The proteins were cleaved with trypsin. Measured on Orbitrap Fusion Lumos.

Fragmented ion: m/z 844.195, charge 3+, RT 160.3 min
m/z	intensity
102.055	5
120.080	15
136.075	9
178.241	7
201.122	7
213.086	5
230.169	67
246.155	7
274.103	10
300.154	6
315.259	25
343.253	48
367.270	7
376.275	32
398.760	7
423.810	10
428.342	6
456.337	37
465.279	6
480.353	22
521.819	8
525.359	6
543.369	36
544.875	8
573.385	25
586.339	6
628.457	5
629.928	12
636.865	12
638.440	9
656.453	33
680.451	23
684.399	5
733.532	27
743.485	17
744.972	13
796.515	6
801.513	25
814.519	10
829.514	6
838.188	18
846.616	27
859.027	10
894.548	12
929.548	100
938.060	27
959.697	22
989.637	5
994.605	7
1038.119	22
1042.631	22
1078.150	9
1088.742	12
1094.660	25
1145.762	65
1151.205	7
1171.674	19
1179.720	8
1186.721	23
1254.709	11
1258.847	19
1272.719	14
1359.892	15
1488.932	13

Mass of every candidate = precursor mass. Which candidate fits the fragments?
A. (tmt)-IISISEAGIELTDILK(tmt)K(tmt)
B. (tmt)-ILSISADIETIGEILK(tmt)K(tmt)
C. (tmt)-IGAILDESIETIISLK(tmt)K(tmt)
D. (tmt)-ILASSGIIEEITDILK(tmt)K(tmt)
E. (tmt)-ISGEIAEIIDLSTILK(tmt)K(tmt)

Option B.

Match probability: 0.99
Explained peaks:
  102.055 E immonium
  201.122 internal LS
  230.169 tag ion
  274.103 internal SAD
  300.154 internal ADI
  315.259 a1
  343.253 b1
  367.270 y2^2
  376.275 y1
  423.810 y3^2
  428.342 a2
  456.337 b2
  480.353 y4^2
  525.359 b3-H2O
  543.369 b3
  544.875 y5^2
  573.385 y6^2
  628.457 a4
  629.928 y7^2
  638.440 b4-H2O
  656.453 b4
  680.451 y8^2
  733.532 y2
  743.485 b5
  744.972 y9^2
  796.515 b6-H2O
  801.513 y10^2
  814.519 b6
  838.188 precursor-H2O^3
  846.616 y3
  859.027 y11^2
  894.548 y12^2
  929.548 b7
  938.060 y13^2
  959.697 y4
  994.605 y14^2
  1038.119 y15^2
  1042.631 b8
  1078.150 b16^2
  1088.742 y5
  1094.660 y16^2
  1145.762 y6
  1171.674 b9
  1254.709 b10-H2O
  1258.847 y7
  1272.719 b10
  1359.892 y8
  1488.932 y9